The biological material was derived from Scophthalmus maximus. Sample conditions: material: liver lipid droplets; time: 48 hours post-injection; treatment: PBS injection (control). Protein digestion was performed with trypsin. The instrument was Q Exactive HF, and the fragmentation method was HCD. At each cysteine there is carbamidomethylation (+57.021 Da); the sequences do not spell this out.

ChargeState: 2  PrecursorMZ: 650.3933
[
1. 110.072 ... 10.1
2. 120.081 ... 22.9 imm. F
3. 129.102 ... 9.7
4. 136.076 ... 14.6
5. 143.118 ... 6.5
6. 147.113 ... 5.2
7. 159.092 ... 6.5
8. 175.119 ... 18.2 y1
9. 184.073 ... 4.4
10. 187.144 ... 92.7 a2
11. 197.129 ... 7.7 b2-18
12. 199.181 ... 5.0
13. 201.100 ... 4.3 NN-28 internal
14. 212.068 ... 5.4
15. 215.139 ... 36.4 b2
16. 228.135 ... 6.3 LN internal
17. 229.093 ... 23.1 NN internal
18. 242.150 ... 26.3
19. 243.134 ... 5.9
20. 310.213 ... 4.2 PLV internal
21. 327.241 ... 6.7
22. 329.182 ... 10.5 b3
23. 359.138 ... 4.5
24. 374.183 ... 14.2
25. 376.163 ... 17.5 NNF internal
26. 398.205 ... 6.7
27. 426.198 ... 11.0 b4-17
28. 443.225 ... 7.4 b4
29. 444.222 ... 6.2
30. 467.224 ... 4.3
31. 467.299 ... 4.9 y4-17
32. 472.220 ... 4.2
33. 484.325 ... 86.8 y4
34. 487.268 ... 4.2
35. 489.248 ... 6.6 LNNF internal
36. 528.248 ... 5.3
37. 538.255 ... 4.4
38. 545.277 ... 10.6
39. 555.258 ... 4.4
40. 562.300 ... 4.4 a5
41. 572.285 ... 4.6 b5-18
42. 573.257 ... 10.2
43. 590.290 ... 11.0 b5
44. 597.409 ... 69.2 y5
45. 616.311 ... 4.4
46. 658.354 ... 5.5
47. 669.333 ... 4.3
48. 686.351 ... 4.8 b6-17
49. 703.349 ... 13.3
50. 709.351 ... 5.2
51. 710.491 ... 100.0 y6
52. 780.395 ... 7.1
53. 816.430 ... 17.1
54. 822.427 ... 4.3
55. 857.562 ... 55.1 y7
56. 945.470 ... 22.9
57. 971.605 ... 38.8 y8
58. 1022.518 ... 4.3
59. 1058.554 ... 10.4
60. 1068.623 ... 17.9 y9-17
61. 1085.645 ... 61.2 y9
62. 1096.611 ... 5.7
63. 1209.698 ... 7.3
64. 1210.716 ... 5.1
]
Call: TLNNFLLPLVR, confident, 99%
PTMs: none | Monoisotopic mass: 1298.7711 Da | Precursor mass error: +0.8 ppm | Share of listed intensity explained: 71% | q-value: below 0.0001 | Neutral mass: 1298.772 Da | Order taken from the database: T1-L2, P8-V10